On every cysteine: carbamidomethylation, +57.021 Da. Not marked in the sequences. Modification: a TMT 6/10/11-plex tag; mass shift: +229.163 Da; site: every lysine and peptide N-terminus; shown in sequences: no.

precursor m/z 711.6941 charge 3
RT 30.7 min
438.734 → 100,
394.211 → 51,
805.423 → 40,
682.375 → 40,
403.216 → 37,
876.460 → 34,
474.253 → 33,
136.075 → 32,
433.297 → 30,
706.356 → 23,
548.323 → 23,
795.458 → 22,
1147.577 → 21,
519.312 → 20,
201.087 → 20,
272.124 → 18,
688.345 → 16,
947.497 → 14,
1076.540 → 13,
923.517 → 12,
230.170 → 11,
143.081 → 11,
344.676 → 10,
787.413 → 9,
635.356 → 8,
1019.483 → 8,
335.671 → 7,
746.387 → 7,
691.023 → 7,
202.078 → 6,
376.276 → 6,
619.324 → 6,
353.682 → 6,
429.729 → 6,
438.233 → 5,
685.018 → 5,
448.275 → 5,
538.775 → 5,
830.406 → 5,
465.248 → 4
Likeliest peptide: FAAYLQQGDM[Oxidation]ESNGK (99%)
PTMs: oxidation on M10; Calculated monoisotopic mass: 2132.0614 Da; Intensity explained: 25%; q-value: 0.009; From protein: Glucose-6-phosphate isomerase (pgi, A0AAD1DVF8); Protein positions: 343-357; Neutral mass: 2132.060 Da; Residues the ladder does not order: F1-A2, Q7-N13
Peak labels: 376.276 = y1, 433.297 = y2, 448.275 = b2, 519.312 = b3, 682.375 = b4, 795.458 = b5, 923.517 = b6, 746.387 = y5-17, 136.075 = Imm-Y, 230.170 = whole tag

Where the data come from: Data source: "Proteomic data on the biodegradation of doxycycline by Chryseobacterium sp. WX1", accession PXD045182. Organism: Chryseobacterium sp. P567. The sample: strain: WX1; material: cells; time: 24 h; medium: doxycycline degradation medium. Enzymatic digestion was performed using trypsin. Acquisition details: instrument Orbitrap Exploris 480, fragmentation HCD.